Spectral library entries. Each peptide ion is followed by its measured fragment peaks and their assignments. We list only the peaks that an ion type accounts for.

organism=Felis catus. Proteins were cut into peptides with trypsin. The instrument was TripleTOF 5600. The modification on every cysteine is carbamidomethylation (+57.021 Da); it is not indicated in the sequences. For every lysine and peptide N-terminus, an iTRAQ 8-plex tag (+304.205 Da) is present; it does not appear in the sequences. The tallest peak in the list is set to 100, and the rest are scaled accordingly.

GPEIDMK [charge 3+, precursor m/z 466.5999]
104.05 5 immonium M
305.21 6 whole tag
362.23 100 b1
451.32 33 y1
459.29 5 b2
560.33 19 a3
582.36 17 y2
588.32 34 b3
697.39 10 y3
701.42 4 b4
810.48 5 y4
816.45 10 b5
Certainty: 0.99